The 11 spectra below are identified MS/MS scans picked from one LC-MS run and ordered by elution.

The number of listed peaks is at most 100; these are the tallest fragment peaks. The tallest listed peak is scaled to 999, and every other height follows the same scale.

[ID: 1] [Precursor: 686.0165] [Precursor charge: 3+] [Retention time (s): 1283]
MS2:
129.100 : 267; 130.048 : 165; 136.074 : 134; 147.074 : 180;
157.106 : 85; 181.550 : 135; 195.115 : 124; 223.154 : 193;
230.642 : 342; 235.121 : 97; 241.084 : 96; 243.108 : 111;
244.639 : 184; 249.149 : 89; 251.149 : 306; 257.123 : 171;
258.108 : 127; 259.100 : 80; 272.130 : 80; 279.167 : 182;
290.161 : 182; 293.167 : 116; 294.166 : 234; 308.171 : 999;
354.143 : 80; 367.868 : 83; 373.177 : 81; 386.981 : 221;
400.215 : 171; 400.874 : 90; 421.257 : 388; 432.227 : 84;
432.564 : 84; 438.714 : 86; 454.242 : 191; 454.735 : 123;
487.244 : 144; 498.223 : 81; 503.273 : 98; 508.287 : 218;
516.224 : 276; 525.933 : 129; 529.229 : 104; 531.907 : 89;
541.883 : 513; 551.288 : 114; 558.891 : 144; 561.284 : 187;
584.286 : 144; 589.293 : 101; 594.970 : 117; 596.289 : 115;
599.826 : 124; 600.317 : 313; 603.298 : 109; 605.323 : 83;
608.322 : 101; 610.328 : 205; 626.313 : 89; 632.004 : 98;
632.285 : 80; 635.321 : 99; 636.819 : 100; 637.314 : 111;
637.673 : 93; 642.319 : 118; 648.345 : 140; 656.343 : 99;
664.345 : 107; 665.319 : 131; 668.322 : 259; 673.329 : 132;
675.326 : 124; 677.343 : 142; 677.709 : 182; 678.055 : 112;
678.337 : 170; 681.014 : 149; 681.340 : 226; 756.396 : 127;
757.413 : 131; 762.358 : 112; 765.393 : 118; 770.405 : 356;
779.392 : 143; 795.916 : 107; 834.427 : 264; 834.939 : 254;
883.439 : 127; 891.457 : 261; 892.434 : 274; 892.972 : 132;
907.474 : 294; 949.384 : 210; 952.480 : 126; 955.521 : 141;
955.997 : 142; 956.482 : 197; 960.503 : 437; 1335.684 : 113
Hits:
1) KPGGHHRHPPPPPFQNQQ (90%)
PTMs: none | Calculated monoisotopic mass: 2055.0300 Da | Error: -1.1 ppm | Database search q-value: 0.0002 | Observed mass: 2055.028 Da
Labelled peaks: 770.405 [b(7)], 907.474 [b(8)], 834.427 [b(15)++], 891.457 [b(16)++], 454.242 [b(8)++], 147.074 [y(1)], 257.123 [y(2)-H2O], 130.048 [y(1)-NH3], 648.345 [b(12)++], 258.108 [y(2)-NH3], 599.826 [b(11)++], 551.288 [b(10)++]

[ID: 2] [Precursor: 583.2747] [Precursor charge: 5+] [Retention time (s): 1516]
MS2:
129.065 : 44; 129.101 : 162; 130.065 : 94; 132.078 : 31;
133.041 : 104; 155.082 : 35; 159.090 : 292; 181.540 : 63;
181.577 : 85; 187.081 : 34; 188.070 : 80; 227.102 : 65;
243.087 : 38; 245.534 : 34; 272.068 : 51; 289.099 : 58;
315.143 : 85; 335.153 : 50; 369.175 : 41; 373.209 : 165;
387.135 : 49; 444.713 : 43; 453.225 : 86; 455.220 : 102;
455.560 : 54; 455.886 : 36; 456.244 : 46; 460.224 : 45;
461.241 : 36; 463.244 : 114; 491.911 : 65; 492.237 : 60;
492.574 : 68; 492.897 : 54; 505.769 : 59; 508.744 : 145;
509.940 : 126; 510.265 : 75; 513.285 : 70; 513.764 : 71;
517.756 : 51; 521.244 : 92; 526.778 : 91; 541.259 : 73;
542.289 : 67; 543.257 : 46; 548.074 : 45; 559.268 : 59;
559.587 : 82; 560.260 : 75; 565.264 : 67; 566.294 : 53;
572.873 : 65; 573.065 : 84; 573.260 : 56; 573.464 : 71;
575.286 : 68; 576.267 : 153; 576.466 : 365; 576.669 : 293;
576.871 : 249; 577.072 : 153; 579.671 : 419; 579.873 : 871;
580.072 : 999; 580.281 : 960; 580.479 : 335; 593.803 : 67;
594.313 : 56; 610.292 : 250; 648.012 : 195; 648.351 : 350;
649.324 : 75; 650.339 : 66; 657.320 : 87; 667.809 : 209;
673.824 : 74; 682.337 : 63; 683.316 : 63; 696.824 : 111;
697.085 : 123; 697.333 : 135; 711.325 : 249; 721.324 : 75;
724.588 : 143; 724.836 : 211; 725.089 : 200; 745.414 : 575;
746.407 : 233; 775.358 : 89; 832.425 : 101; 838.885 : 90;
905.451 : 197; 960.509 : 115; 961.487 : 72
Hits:
1) QC[Carbamidomethyl]LRYKKPEC[Carbamidomethyl]QSDWQC[Carbamidomethyl]PGKKRC[Carbamidomethyl] (90%)
PTMs: carbamidomethylation on C2, carbamidomethylation on C10, carbamidomethylation on C16 and carbamidomethylation on C22 | Calculated monoisotopic mass: 2911.3462 Da | Error: -3.1 ppm | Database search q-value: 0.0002 | Observed mass: 2911.337 Da
Labelled peaks: 580.072 [parent-NH3^5 iso1], 579.873 [parent-NH3^5], 745.414 [y(6)], 579.671 [parent-H2O^5], 648.351 [y(5)], 159.090 [W immonium], 610.292 [y(9)++], 711.325 [y(11)++], 667.809 [y(10)++], 905.451 [y(7)], 373.209 [y(6)++], 508.744 [y(8)-NH3++], 960.509 [b(7)-NH3], 463.244 [y(3)], 133.041 [C(cam) immonium], 455.220 [b(10)+++], 832.425 [b(6)-NH3], 838.885 [b(13)-NH3++], 775.358 [y(12)++], 453.225 [y(7)++], 673.824 [b(10)-NH3++], 541.259 [b(4)-NH3], 565.264 [b(13)+++], 593.803 [b(9)-NH3++], 682.337 [b(10)++], 289.099 [b(2)], 272.068 [b(2)-NH3], 335.153 [y(2)], 387.135 [internal-PEC[Carbamidomethyl]], 444.713 [y(7)-NH3++]

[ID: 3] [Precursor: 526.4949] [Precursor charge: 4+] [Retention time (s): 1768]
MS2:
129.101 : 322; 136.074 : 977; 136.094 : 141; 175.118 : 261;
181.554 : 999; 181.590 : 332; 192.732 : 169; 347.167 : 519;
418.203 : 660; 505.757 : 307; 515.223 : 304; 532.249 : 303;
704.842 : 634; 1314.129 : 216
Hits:
1) KWESGYNTRATNYNAGDR (90%)
PTMs: none | Calculated monoisotopic mass: 2101.9566 Da | Error: -2.9 ppm | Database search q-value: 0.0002 | Observed mass: 2101.950 Da
Labelled peaks: 136.074 [Y immonium], 418.203 [y(4)], 704.842 [b(12)++], 347.167 [y(3)], 515.223 [y(5)-NH3], 532.249 [y(5)], 175.118 [y(1)]

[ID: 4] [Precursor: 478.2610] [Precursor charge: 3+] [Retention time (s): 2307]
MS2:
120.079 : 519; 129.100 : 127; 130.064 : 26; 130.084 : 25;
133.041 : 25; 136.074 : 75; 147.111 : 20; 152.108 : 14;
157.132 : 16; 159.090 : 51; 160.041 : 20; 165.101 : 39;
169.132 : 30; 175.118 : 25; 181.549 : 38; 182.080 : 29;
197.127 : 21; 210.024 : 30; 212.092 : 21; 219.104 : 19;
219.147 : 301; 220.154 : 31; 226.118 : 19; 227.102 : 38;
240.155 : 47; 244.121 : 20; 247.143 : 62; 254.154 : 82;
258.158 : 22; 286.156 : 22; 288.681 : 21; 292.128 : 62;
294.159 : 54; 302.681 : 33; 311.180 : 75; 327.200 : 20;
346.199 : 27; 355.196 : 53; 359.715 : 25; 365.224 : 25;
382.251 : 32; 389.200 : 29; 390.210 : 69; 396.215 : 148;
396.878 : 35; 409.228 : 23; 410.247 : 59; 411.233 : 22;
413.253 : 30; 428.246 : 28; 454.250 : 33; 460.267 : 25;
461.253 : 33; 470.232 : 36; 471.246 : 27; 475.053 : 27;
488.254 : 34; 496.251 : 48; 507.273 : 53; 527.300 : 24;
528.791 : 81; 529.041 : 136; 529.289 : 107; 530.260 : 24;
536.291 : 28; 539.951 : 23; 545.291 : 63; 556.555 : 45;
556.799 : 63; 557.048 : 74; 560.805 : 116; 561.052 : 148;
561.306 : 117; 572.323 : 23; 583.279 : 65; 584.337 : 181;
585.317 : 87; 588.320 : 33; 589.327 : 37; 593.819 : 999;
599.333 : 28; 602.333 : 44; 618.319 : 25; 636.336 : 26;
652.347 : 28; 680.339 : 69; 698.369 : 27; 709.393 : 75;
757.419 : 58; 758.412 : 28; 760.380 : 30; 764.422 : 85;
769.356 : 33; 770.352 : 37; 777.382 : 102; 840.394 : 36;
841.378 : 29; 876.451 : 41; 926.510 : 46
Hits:
1) FVPGRVPPSSFSR (99%)
PTMs: none | Calculated monoisotopic mass: 1431.7623 Da | Error: -0.8 ppm | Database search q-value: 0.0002 | Observed mass: 1431.761 Da
Labelled peaks: 593.819 [y(11)++], 120.079 [F immonium], 219.147 [a(2)], 396.215 [y(11)+++], 777.382 [y(7)], 311.180 [internal-PGR], 680.339 [y(6)], 583.279 [y(5)], 545.291 [y(10)++], 247.143 [b(2)], 410.247 [internal-VPGR], 496.251 [y(4)], 876.451 [y(8)], 389.200 [y(7)++], 536.291 [y(10)-H2O++], 460.267 [b(9)-H2O++], 175.118 [y(1)]

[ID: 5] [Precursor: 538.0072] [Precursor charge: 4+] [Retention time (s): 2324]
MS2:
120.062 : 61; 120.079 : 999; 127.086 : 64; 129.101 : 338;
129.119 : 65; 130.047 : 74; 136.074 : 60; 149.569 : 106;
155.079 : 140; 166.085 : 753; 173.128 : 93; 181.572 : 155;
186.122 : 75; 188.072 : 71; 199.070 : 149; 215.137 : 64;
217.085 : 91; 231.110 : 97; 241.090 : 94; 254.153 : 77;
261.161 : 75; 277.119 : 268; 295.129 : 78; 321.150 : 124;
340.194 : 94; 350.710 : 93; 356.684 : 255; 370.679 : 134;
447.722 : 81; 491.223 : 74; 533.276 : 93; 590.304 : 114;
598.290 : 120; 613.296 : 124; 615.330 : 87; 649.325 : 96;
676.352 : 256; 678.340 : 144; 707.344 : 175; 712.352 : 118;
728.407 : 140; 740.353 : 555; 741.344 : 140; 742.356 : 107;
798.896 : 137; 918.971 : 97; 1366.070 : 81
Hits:
1) GKGM[Oxidation]HGGVPGGKQFIENGSEF (90%)
PTMs: oxidation on M4 | Calculated monoisotopic mass: 2148.0058 Da | Error: -2.9 ppm | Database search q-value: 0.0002 | Observed mass: 2148.000 Da
Labelled peaks: 120.079 [F immonium], 166.085 [y(1)], 740.353 [b(8)], 277.119 [y(2)-H2O], 676.352 [b(8)-CH4SO], 798.896 [b(16)++], 370.679 [b(8)++], 321.150 [b(7)++], 712.352 [a(8)], 447.722 [b(10)++], 295.129 [y(2)], 186.122 [b(2)], 261.161 [internal-FI]

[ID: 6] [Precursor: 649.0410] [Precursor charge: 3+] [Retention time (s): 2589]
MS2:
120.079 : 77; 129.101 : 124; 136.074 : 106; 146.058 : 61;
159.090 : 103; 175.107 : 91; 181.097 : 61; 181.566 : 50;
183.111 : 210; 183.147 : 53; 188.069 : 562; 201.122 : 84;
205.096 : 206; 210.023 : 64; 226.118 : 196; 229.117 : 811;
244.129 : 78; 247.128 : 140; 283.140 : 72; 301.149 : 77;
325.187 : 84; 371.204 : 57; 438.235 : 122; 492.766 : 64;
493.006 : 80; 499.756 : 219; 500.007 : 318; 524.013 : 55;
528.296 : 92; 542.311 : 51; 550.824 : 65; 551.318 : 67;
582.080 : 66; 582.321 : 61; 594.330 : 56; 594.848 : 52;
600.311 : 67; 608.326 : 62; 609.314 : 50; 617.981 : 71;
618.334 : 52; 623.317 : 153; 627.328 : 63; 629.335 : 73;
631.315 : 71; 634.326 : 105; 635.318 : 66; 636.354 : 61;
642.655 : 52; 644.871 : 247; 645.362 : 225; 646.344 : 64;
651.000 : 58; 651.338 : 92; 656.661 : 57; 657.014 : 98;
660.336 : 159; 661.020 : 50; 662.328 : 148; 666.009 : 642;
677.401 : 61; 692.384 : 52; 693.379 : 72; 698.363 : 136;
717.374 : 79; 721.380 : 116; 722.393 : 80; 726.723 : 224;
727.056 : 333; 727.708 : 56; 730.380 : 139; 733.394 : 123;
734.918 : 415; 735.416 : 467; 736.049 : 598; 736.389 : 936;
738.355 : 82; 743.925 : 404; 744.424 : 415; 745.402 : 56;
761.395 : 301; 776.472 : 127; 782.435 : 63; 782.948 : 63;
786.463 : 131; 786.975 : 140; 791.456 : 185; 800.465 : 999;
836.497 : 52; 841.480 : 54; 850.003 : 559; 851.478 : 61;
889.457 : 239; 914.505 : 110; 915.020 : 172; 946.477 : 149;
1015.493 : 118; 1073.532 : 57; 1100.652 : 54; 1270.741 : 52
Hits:
1) RYTKKVPQVSTPTLVEV (99%)
PTMs: none | Calculated monoisotopic mass: 1944.1044 Da | Error: -1.7 ppm | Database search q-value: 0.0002 | Observed mass: 1944.101 Da
Labelled peaks: 800.465 [b(14)++], 229.117 [y(2)-H2O], 850.003 [b(15)++], 735.416 [b(13)-NH3++], 744.424 [b(13)++ iso1], 734.918 [b(13)-H2O++], 743.925 [b(13)++], 644.871 [b(11)++], 791.456 [b(14)-H2O++], 247.128 [y(2)], 776.472 [b(6)], 914.505 [b(16)++], 136.074 [Y immonium], 325.187 [internal-VPQ], 550.824 [b(9)++], 677.401 [b(5)], 636.354 [b(11)-NH3++], 1100.652 [b(9)], 841.480 [b(15)-NH3++], 1270.741 [b(11)-H2O], 542.311 [y(5)-H2O]

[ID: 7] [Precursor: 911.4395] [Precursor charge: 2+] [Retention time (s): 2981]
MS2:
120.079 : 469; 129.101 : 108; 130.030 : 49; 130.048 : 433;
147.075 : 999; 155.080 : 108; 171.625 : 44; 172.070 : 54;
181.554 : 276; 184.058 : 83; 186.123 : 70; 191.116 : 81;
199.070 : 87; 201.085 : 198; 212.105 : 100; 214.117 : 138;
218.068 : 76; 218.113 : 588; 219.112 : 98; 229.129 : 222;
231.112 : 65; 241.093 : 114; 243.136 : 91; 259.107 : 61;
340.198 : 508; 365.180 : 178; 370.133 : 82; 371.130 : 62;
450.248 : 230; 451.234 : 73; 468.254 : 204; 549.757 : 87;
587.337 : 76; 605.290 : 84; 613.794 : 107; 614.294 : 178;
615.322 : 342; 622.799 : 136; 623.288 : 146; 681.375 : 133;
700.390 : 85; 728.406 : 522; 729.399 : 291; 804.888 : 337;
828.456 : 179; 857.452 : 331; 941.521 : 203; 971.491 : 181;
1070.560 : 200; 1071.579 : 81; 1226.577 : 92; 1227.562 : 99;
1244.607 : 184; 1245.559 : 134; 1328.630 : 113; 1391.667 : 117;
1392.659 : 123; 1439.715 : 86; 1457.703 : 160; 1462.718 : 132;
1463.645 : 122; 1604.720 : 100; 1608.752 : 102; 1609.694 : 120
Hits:
1) GGVPGGKQFIENGSEFAQ (90%)
PTMs: none | Calculated monoisotopic mass: 1820.8693 Da | Error: -2.7 ppm | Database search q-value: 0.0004 | Observed mass: 1820.864 Da
Labelled peaks: 147.075 [y(1)], 218.113 [y(2)], 340.198 [internal-PGGK], 120.079 [F immonium], 130.048 [y(1)-NH3], 615.322 [internal-PGGKQF], 804.888 [y(15)++], 468.254 [internal-PGGKQ], 941.521 [b(10)], 1070.560 [b(11)], 201.085 [y(2)-NH3], 365.180 [y(3)], 1457.703 [b(15)], 214.117 [b(3)], 681.375 [b(8)], 1608.752 [y(15)], 1439.715 [b(15)-H2O], 186.123 [a(3)]

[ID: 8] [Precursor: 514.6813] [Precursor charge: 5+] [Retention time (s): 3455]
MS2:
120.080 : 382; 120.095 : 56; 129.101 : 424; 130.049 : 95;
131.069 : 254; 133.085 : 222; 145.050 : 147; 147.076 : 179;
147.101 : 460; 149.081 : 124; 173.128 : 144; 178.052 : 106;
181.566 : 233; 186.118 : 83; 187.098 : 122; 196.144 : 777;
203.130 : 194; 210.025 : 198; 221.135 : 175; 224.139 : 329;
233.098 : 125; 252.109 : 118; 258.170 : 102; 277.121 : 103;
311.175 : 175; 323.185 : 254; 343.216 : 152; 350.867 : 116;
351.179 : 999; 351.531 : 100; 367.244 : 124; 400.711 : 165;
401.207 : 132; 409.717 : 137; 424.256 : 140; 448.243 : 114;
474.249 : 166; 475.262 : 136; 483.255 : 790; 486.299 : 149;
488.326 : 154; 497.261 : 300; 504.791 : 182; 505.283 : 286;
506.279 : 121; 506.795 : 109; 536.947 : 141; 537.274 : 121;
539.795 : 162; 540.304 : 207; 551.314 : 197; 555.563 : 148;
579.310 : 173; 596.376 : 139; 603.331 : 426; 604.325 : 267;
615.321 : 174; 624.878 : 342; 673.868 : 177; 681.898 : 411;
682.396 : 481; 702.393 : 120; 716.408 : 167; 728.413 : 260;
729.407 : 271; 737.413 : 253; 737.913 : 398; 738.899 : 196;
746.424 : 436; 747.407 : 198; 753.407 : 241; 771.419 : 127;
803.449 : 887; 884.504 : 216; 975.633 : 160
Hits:
1) HGGVPGGKQFIENGSEFAQKLLKK (90%)
PTMs: none | Calculated monoisotopic mass: 2568.3813 Da | Error: -4.3 ppm | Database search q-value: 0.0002 | Observed mass: 2568.370 Da
Labelled peaks: 351.179 [b(4)], 483.255 [b(10)++], 682.396 [y(12)++ iso1], 746.424 [y(13)++], 681.898 [y(12)++], 737.913 [y(13)-NH3++], 120.080 [F immonium], 624.878 [y(11)++], 604.325 [b(12)++], 323.185 [a(4)], 737.413 [y(13)-H2O++], 311.175 [internal-GGVP], 474.249 [b(10)-H2O++], 400.711 [b(9)-H2O++], 539.795 [b(11)++], 975.633 [y(8)], 488.326 [y(8)++], 409.717 [b(9)++], 401.207 [b(9)-NH3++], 252.109 [b(3)]

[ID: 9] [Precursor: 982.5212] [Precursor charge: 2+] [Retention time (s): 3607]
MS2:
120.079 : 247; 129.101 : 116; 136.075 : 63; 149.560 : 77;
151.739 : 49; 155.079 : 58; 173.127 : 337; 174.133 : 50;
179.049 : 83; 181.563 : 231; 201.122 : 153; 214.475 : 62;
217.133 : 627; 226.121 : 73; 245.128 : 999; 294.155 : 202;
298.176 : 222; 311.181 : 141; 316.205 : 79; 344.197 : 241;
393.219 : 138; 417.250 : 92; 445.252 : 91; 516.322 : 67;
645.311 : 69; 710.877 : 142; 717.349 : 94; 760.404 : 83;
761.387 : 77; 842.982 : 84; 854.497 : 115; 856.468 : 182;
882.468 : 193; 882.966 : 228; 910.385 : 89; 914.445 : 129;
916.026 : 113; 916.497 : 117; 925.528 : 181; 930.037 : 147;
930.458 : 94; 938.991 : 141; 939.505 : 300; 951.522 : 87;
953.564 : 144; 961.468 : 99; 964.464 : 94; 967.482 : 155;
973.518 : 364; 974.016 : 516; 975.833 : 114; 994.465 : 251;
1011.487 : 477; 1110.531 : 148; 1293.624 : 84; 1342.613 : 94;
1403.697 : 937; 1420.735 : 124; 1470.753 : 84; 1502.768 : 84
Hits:
1) SLPFVPGRVPPSSFSRFS (99%)
PTMs: none | Calculated monoisotopic mass: 1963.0316 Da | Error: -1.9 ppm | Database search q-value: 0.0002 | Observed mass: 1963.028 Da
Labelled peaks: 245.128 [internal-PF], 1403.697 [y(13)-NH3], 217.133 [internal-PF-CO], 974.016 [parent-NH3++], 1011.487 [y(9)], 973.518 [parent-H2O++], 173.127 [a(2)], 994.465 [y(9)-NH3], 120.079 [F immonium], 344.197 [internal-PFV], 882.966 [y(16)++ iso1], 298.176 [b(3)], 882.468 [y(16)++], 856.468 [b(16)++], 201.122 [b(2)], 953.564 [b(9)], 710.877 [y(13)++], 311.181 [internal-PGR], 938.991 [y(17)++], 914.445 [y(8)], 1420.735 [y(13)], 854.497 [b(8)], 417.250 [a(4)], 445.252 [b(4)], 1502.768 [y(14)-NH3], 760.404 [y(14)++]

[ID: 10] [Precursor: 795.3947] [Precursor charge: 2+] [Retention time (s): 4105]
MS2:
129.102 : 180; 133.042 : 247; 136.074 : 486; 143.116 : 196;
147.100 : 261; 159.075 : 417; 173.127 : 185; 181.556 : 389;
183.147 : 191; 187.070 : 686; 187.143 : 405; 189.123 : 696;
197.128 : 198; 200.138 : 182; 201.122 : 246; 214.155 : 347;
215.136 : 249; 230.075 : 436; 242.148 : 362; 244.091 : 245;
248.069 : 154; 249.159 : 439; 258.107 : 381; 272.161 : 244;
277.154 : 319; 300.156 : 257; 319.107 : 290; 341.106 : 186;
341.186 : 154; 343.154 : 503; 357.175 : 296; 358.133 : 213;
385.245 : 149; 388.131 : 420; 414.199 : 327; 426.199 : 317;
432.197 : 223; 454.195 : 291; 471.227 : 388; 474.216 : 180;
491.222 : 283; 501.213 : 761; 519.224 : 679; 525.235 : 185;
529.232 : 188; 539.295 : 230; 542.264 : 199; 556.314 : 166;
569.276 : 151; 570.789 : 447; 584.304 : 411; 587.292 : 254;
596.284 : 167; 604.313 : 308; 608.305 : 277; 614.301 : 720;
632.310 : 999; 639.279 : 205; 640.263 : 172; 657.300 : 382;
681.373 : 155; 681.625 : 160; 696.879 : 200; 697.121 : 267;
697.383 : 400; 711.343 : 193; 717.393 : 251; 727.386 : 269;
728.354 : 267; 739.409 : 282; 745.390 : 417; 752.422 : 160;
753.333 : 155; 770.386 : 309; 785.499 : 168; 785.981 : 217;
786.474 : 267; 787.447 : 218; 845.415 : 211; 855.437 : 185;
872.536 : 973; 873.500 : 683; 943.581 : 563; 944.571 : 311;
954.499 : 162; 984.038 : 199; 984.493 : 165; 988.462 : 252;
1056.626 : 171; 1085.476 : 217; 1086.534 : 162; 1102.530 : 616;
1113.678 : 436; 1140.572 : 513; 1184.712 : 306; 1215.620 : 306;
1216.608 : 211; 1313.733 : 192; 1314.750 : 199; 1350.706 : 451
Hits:
1) LSC[Carbamidomethyl]SALLQDNIADAV (99%)
PTMs: carbamidomethylation on C3 | Calculated monoisotopic mass: 1588.7767 Da | Error: -1.1 ppm | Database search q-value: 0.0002 | Observed mass: 1588.775 Da
Labelled peaks: 632.310 [b(6)], 501.213 [b(5)-H2O], 614.301 [b(6)-H2O], 189.123 [y(2)], 519.224 [b(5)], 1102.530 [b(10)], 745.390 [b(7)], 584.304 [y(6)-H2O], 258.107 [internal-ADA], 414.199 [internal-DNIA], 604.313 [a(6)], 1215.620 [b(11)], 357.175 [y(4)-H2O], 319.107 [internal-C[Carbamidomethyl]SA], 727.386 [b(7)-H2O], 300.156 [internal-IAD], 988.462 [b(9)], 717.393 [a(7)], 133.042 [C(cam) immonium], 201.122 [b(2)], 272.161 [internal-SAL], 1085.476 [b(10)-NH3], 845.415 [y(8)], 855.437 [b(8)-H2O], 173.127 [a(2)], 385.245 [internal-SALL]

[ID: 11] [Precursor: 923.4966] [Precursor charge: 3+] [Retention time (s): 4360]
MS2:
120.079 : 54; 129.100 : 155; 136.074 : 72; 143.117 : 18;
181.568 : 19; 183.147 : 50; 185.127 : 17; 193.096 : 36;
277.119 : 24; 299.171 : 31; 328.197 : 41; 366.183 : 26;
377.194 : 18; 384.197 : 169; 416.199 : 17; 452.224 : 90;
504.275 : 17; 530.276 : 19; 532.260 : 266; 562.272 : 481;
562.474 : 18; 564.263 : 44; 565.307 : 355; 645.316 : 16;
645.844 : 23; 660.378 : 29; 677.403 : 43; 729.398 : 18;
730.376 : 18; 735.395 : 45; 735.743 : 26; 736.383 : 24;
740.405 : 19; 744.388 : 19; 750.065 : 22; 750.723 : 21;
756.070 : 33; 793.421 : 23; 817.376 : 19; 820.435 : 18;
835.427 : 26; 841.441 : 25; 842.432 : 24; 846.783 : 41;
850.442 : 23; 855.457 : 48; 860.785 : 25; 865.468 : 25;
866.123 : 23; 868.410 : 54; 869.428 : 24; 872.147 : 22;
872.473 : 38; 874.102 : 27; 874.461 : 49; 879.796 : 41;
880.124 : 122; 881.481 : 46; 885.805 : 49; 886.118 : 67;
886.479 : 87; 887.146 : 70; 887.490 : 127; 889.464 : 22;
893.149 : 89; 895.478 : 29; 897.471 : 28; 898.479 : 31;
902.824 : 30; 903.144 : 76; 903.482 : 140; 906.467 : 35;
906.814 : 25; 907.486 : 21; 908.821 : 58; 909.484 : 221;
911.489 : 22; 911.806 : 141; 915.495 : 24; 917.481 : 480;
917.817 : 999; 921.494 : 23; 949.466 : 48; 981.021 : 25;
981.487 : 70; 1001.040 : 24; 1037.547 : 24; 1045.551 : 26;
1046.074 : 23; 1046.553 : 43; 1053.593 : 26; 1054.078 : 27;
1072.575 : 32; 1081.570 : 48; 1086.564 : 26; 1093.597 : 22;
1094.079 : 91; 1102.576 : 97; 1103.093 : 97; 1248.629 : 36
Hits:
1) KVFERC[Carbamidomethyl]ELARTLKRLGMDGYRGI (90%)
PTMs: carbamidomethylation on C6 | Calculated monoisotopic mass: 2767.4738 Da | Error: -2.1 ppm | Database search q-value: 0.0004 | Observed mass: 2767.468 Da
Labelled peaks: 917.817 [parent-NH3+++], 917.481 [parent-H2O+++], 565.307 [y(5)], 1102.576 [b(18)++], 1094.079 [b(18)-NH3++], 136.074 [Y immonium], 981.487 [y(9)], 120.079 [F immonium], 868.410 [y(8)], 949.466 [b(7)], 1046.553 [y(18)-NH3++], 328.197 [y(3)-NH3], 1248.629 [y(11)-NH3], 660.378 [b(5)], 1093.597 [b(18)-H2O++], 740.405 [y(13)++], 377.194 [internal-GYR], 504.275 [b(4)]

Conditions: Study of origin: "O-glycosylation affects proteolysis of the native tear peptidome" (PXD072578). The biological source of the sample is Homo sapiens. Recorded for this sample: material: tear fluid; extract: endogenous peptides (10 kDa filtrate). Undigested sample; no protease applied. Setup: Orbitrap Eclipse, HCD.